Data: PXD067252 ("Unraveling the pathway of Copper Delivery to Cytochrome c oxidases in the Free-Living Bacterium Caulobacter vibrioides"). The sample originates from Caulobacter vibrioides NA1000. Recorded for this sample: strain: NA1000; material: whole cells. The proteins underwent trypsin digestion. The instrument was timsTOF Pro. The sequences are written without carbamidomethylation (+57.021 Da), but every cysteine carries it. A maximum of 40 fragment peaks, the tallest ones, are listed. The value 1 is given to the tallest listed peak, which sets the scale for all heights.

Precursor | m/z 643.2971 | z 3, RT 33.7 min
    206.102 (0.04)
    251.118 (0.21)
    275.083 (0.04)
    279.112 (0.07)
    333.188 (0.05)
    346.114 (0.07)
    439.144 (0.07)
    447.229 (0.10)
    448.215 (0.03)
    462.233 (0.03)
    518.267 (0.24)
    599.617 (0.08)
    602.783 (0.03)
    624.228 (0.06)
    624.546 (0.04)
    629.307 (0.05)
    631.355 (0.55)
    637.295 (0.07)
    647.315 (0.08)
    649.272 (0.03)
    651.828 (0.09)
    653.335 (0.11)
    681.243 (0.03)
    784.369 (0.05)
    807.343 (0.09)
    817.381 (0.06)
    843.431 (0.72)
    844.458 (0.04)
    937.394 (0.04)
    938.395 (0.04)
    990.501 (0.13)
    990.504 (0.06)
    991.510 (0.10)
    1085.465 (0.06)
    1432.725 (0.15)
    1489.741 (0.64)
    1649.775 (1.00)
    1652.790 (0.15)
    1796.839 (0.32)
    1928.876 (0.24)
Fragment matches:
y16+: 1649.775
y8+: 843.431
y15+: 1489.741
y6+: 631.355
y17+: 1796.839
y5+: 518.267
a2+: 251.118
y14+: 1432.725
y9+: 990.501
y9+ M+1: 991.510
y4+: 447.229
y17+++: 599.617
b2+: 279.112
p-H2O+++: 637.295
b3+: 439.144
b6+: 624.228
b10+: 1085.465
y3+: 333.188
b9+: 938.395
internal CGG: 275.083
b7+: 681.243
internal GEKF: 462.233
b12++: 649.272
Match: MFCGGAGEKFPDIANASR
ID confidence: 99%
Modified residues: only the fixed ones
Formula: C82H126N24O26S2
Monoisotopic mass: 1926.8717 Da
Precursor mass error: -1.1 ppm
Bond coverage: 12 of 17
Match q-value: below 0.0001
Species: Caulobacter vibrioides
Measured neutral mass: 1926.869 Da